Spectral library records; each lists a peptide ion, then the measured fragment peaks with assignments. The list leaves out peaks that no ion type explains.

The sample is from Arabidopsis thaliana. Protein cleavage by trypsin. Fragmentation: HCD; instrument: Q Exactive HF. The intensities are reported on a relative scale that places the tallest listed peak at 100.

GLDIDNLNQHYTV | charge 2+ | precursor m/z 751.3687
136.076:15 = Y immonium;
143.118:58 = a2+;
171.113:41 = b2+;
201.123:40 = y2-H2O+;
219.133:12 = y2+;
229.118:19 = int LD;
286.140:100 = b3+;
301.130:8 = int HY;
344.146:8 = int DID;
371.229:17 = a4+;
380.166:7 = int NQH;
399.222:8 = b4+;
519.260:20 = y4+;
611.266:8 = b6-NH3+;
761.358:24 = y6+;
874.443:10 = y7+;
988.482:18 = y8+;
1085.499:4 = y9-H2O+;
1086.488:8 = y9-NH3+;
1103.515:32 = y9+;
1331.628:10 = y11+
Estimated probability: 0.99

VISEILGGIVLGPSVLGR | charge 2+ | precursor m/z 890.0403
173.128:59 = int IS-CO;
175.120:13 = y1+;
185.165:47 = a2+;
201.124:46 = int IS;
213.160:15 = b2+;
217.082:16 = int SE;
232.140:14 = y2+;
330.166:92 = int ISE;
411.226:10 = b4-H2O+;
429.234:41 = b4+;
443.251:42 = int ISEI;
524.305:17 = b5-H2O+;
542.324:30 = b5+;
628.380:21 = y6+;
685.400:96 = y7+;
769.446:20 = b8+;
798.486:44 = y8+;
897.554:62 = y9+;
1067.650:22 = y11+;
1124.678:100 = y12+;
1237.763:57 = y13+
Estimated probability: 0.99